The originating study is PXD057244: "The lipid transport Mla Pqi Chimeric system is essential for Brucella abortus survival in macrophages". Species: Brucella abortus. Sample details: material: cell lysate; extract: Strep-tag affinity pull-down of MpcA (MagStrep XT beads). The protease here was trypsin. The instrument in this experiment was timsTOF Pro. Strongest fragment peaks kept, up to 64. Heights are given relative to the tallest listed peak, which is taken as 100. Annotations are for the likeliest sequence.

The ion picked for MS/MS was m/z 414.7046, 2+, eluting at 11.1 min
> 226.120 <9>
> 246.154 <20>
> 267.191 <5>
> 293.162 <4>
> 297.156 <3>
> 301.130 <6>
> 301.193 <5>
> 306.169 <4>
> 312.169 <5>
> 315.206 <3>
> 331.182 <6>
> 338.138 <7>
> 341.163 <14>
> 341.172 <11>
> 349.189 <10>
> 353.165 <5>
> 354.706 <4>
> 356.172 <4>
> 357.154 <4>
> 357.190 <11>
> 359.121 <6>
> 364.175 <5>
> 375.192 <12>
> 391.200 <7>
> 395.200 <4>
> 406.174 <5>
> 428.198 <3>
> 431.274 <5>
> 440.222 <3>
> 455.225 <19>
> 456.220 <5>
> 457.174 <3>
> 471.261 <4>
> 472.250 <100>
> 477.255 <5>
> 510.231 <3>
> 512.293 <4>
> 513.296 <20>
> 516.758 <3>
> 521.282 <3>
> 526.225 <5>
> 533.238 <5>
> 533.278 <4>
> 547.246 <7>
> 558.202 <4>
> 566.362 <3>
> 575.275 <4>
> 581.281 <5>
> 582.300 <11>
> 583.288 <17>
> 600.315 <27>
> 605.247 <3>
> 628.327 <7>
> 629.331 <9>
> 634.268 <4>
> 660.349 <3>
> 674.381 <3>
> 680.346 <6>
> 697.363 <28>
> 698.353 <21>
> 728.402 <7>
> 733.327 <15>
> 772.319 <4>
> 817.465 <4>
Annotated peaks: 246.154 y2 +AR | 375.192 y3 +E | 472.250 y4 +P | 600.315 y5 +Q | 697.363 y6 +P | 349.189 y6++ | 357.154 b3 +MPQ | 357.190 y3-H2O | 455.225 y4-NH3 | 582.300 y5-H2O | 583.288 y5-NH3 | 680.346 y6-NH3 | 226.120 int(PQ)
Interpretation: MPQPEAR, 0.99
Precursor error: -1.6 ppm
Explained intensity: 49%
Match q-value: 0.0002
From protein: Translation initiation factor IF-2 (infB, Q57AA0)
Position in protein: 227-233
Residues the ladder does not order: A6-R7